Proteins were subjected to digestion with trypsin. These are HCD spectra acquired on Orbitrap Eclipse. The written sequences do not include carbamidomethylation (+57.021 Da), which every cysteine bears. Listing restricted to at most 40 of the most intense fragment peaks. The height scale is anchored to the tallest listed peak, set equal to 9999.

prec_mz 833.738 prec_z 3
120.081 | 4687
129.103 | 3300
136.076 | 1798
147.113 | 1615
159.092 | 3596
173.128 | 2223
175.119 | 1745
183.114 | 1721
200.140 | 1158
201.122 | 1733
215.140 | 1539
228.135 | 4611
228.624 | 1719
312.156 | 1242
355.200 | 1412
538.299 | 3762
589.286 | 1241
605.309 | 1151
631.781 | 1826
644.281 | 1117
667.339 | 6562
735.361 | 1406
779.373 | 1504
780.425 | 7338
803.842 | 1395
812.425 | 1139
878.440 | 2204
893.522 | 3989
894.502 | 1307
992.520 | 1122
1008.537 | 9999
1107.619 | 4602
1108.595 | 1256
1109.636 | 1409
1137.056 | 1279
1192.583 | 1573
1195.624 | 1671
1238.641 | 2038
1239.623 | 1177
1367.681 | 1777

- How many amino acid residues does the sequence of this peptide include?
  Residue count: 20.

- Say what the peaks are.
  1008.537 [y8]; 780.425 [y6]; 667.339 [y5]; 228.135 [b2]; 1107.619 [y9]; 538.299 [y4]; 159.092 [imm. W]; 173.128 [internal TV-CO]; 1238.641 [y10]; 136.076 [imm. Y]; 1367.681 [y11]; 175.119 [y1]; 201.122 [internal TV]; 183.114 [internal TV-H2O]; 803.842 [b13 2+]; 200.140 [a2]; 812.425 [y13 2+]

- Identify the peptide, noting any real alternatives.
  INWAM(+15.99)EDKQEMVDIIETVYR - 0.99

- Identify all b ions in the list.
  b2 and b13.

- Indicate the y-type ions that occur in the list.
  y1, y4, y5, y6, y8, y9, y10, y11 and y13.